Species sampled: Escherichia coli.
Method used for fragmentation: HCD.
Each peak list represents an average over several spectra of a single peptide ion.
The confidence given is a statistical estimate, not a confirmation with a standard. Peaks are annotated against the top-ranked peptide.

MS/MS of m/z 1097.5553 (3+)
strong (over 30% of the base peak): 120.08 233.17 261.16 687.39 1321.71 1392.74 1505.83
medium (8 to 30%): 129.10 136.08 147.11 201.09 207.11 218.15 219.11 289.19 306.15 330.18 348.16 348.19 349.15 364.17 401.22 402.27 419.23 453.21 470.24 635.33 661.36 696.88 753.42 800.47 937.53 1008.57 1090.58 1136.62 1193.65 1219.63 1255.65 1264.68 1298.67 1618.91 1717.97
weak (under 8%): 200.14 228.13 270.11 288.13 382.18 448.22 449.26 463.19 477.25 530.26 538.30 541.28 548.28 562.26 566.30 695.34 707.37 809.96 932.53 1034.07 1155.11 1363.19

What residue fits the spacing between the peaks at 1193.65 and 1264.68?
gap=71.03; residue=alanine (A); residue mass=71.04

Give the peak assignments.
147.11 is y1 +K | 218.15 is y2 +A | 289.19 is y3 +A | 402.27 is y4 +I | 687.39 is y7 +PGM | 800.47 is y8 +L | 937.53 is y9 +H | 1008.57 is y10 +A | 1136.62 is y12 +GA | 1193.65 is y13 +G | 1264.68 is y14 +A | 1321.71 is y15 +G | 661.36 is y15++ | 1392.74 is y16 +A | 696.88 is y16++ | 1505.83 is y17 +I | 753.42 is y17++ | 1618.91 is y18 +I | 809.96 is y18++ | 1717.97 is y19 +V | 1090.58 is y23++ | 1155.11 is y24++ +E | 1219.63 is y25++ +E | 1298.67 is y27++ +SA | 1363.19 is y28++ +E | 261.16 is b2 +LF | 348.19 is b3 +S | 566.30 is b5 +FA | 695.34 is b6 +E | 129.10 is y1-H2O | 200.14 is y2-H2O | 330.18 is b3-H2O | 477.25 is b4-H2O | 233.17 is a2 | 538.30 is a5 | 201.09 is int AE | 219.11 is int FA | 228.13 is int QV | 288.13 is int SFA-H2O | 306.15 is int SFA | 348.16 is int FAE | 349.15 is int GYQ | 364.17 is int FSF-H2O | 382.18 is int FSF | 448.22 is int GYQV | 453.21 is int FSFA | 463.19 is int NGYQ | 470.24 is int PGMIA | 541.28 is int PGMIAA | 120.08 is immonium F | 136.08 is immonium Y

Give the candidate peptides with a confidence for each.
LFSFAESAEENGYQVIIAGAGGAAHLPGMIAAK (0.99)

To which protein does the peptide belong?
N5-carboxyaminoimidazole ribonucleotide mutase (purE, P0AG18), residues 51 to 83.

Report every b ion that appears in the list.
b2, b3, b5 and b6.

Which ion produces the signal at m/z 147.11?
The annotation at m/z 147.11 is y1, which stands for the last residue (K), charge 1+.